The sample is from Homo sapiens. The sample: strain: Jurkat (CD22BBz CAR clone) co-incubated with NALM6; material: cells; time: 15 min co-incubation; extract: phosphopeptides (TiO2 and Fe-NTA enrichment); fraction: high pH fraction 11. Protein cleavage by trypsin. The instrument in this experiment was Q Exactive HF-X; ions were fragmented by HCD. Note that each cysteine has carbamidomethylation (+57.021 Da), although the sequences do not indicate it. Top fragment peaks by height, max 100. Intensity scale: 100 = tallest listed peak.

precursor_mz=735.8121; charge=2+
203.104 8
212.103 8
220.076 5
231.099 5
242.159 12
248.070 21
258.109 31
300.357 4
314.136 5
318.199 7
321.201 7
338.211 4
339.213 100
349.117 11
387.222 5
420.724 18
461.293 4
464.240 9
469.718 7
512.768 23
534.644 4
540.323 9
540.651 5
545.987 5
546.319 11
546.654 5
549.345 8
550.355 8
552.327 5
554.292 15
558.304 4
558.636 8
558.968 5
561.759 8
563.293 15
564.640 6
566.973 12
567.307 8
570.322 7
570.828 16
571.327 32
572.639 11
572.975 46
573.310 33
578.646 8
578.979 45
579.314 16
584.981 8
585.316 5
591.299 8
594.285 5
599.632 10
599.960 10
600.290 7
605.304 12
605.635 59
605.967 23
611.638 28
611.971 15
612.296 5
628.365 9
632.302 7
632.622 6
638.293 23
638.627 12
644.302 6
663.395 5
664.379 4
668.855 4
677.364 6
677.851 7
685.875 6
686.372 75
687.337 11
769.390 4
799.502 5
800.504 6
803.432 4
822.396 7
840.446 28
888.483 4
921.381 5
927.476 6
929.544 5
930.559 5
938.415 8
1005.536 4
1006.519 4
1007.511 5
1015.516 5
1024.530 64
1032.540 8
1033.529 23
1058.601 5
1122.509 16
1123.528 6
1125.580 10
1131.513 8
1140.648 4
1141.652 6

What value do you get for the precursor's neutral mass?
It comes to 1469.610 Da, via (m/z − 1.00728) × 2.

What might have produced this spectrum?
#1 SCTPSPDQIS(ph)HR(+6)	99%

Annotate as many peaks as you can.
a2 = 220.076, b2 = 248.070, y2 = 318.199, b3 = 349.117, y3-H3PO4 = 387.222, y7-H3PO4++ = 420.724, y8-H3PO4++ = 464.240, y7++ = 469.718, y9-H3PO4++ = 512.768, y9++ = 561.759, y10-H3PO4++ = 563.293, y5-H3PO4 = 628.365, y7-H3PO4 = 840.446, y7-NH3 = 921.381, y8-H3PO4 = 927.476, y7 = 938.415, y9-H3PO4 = 1024.530, y9 = 1122.509, y10-H3PO4 = 1125.580

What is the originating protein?
Zinc finger CCCH-type antiviral protein 1 (ZC3HAV1, Q7Z2W4), residues 271 to 282.

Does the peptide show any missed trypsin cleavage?
No missed cleavages.

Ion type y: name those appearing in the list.
y2, y7 and y9.